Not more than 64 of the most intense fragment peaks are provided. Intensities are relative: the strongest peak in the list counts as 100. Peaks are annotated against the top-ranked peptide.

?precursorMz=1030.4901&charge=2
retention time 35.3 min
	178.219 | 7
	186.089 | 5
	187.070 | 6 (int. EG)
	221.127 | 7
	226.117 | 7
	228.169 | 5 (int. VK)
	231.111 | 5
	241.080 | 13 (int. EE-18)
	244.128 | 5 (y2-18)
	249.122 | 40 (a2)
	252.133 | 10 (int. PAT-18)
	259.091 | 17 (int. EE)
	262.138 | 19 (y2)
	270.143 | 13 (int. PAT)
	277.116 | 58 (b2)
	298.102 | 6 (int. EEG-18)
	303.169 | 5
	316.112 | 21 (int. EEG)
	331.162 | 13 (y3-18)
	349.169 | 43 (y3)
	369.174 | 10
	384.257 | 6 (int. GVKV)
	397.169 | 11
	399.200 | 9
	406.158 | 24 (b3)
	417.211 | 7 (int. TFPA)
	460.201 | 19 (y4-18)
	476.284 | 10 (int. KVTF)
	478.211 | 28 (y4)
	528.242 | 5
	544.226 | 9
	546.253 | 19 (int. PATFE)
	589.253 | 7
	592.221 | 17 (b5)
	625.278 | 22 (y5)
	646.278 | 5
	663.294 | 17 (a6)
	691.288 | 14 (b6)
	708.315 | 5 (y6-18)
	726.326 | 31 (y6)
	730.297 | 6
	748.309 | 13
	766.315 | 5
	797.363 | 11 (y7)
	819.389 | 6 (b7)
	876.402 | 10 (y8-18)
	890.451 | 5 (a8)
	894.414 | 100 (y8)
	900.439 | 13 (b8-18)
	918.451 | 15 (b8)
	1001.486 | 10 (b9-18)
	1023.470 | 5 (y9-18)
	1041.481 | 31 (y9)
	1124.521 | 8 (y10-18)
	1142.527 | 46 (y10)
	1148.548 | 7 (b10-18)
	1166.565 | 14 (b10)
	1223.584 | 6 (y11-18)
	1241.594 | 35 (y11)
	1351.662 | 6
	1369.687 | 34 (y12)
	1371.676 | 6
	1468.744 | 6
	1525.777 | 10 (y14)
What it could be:
#1 FEEEGVKVTFPATFESDK | secure, 99%
Chemical formula: C94H138N20O32 | Calculated monoisotopic mass: 2058.9786 Da | Precursor error: -6.3 ppm | Explained intensity: 86% | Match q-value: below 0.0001 | Protein: Cytochrome C oxidase Cbb3 (Fjoh_2540, A5FGU4) | Measured neutral mass: 2058.966 Da

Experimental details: Sample from Flavobacterium johnsoniae UW101. Experimental condition: strain: UW101; material: soluble fraction; extract: SDS-PAGE gel bands, trypsin digest. Digest: trypsin. Instrument = Orbitrap Fusion Lumos.